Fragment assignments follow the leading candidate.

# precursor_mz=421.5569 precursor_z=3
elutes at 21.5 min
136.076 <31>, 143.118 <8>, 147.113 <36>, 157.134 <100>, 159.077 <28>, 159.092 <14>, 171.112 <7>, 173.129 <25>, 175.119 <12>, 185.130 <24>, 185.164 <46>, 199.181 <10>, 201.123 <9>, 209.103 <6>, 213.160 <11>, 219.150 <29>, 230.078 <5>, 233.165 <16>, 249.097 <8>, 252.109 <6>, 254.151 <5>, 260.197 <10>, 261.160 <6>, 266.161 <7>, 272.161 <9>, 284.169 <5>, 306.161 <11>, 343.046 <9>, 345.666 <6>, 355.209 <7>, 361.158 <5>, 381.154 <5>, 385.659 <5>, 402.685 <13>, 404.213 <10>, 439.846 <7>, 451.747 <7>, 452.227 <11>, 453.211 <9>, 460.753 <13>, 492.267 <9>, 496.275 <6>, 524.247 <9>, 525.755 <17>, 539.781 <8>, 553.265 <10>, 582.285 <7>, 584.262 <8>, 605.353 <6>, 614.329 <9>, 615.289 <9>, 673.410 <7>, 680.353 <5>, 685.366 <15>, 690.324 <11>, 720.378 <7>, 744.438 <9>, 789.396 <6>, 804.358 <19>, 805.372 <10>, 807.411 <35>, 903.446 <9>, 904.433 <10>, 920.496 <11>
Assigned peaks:
y1 +K 147.11
y4 +ENY 553.27
y5 +H 690.32
y5^2 345.67
y6 +N 804.36
y6^2 402.69
y7 +V 903.45
y7^2 452.23
y8^2 +F 525.76
y9^2 +L 582.29
b2 +VL 213.16
a2 185.16
int NHE 381.15
immonium Y 136.08
Assignment: VLFVNHENYK
Conf.: 99%
Modified residues: none
Monoisotopic mass: 1261.6455 Da
Matched intensity: 27%
Bond coverage: 7 of 9
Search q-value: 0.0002
Order not fixed by the main ion series: E7-Y9

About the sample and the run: Conditions of this sample: organism: Plasmodium falciparum; strain: NF54; extract: streptavidin pull-down of biotinylated proteins; method: nanoLC-MS/MS Orbitrap Exploris 480 DDA positive mode. Peptides were generated by digestion with trypsin. Fragmentation method: HCD.